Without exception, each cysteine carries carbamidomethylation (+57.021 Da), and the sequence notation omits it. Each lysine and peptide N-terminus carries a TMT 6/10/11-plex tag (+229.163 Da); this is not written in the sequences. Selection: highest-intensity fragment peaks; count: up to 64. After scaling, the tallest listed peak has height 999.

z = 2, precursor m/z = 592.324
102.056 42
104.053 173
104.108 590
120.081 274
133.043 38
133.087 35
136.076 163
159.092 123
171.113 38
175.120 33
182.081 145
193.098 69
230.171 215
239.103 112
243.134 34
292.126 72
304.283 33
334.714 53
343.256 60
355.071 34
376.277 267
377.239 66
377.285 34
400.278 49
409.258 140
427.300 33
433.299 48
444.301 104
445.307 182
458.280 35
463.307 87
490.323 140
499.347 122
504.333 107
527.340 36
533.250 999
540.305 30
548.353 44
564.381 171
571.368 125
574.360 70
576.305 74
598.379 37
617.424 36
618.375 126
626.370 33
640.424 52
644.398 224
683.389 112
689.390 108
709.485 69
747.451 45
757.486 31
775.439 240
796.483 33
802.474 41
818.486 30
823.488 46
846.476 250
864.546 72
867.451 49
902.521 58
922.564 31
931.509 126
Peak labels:
182.08	y1
239.10	y2
377.24	b1
490.32	b2
644.40	b4
775.44	b5
846.48	b6
818.49	a6
104.05	imm. M
120.08	imm. F
136.08	imm. Y
230.17	intact tag
Peptide: FLPGMAVGY
Conf.: secure, 99%
Runners-up: none found
PTMs: only the fixed ones; Formula: C54[13C]4H87N10[15N]O13S; Calculated monoisotopic mass: 1182.6310 Da; Bonds covered: 7 of 8; Neutral mass: 1182.633 Da; Order not fixed by the main ion series: P3-G4

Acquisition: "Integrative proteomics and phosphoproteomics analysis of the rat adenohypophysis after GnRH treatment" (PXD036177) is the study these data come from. Sampled organism(s): Rattus norvegicus. Sample conditions: material: adenohypophysis; multiplexed conditions: negative control and GnRH (gonadorelin) treated. Protease used: trypsin. The fragmentation method was HCD, and the measurements were made on Q Exactive HF.